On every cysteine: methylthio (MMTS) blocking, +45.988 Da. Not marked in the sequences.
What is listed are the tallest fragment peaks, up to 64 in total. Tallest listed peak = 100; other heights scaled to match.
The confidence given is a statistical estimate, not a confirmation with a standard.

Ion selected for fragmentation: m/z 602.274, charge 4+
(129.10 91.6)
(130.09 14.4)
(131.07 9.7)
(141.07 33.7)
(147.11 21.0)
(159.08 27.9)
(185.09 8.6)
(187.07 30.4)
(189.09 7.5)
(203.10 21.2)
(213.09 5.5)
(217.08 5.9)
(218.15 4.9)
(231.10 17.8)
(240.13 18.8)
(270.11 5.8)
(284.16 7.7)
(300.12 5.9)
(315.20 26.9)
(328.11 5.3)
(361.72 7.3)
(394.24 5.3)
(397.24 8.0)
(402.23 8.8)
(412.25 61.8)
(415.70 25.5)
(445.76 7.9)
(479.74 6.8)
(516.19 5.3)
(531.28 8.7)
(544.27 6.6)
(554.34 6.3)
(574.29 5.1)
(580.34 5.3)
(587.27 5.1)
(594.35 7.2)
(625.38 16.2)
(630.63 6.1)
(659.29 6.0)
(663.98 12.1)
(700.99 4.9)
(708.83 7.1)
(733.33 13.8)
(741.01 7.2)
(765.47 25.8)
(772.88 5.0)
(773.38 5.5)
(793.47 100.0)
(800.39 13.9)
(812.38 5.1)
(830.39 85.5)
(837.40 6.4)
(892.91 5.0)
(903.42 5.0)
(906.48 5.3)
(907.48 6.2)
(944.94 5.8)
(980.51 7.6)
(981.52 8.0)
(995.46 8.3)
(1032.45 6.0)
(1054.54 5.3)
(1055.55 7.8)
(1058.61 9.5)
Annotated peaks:
* 147.11 = y1 +K
* 218.15 = y2 +A
* 315.20 = y3 +P
* 402.23 = y4 +S
* 531.28 = y5 +E
* 733.33 = y7 +SD
* 830.39 = y8 +P
* 415.70 = y8++
* 479.74 = y9++ +K
* 544.27 = y10++ +E
* 659.29 = y12++ +DD
* 708.83 = y13++ +V
* 772.88 = y14++ +K
* 837.40 = y15++ +E
* 944.94 = y17++ +SQ
* 995.46 = y18++ +T
* 663.98 = y18+++
* 187.07 = b2 +AD
* 129.10 = y1-H2O
* 130.09 = y1-NH3
* 812.38 = y8-H2O
* 892.91 = y16-NH3++
* 270.11 = b3-H2O
* 159.08 = a2
* 300.12 = int(PSD)
* 516.19 = int(PSDES)
* 773.38 = y14++ isotope
Candidate: ADTETSQEKVDDEKPSDESPAK, probability 0.99
Theoretical neutral mass: 2405.0718 Da | Backbone bonds with an ion: 16 of 21 | Precursor neutral mass: 2405.067 Da
Probably co-isolated: RVVAQAPAPPAK/2 at m/z 602.86, with y4 412.25, b5 554.34, y6 580.34, b6 625.38, b8 793.47, b11 1058.61

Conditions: The biological source of the sample is Marchantia polymorpha. The protein sample was treated with trypsin for digestion. Peptides were fragmented with HCD and the spectra were recorded on Orbitrap Exploris 480.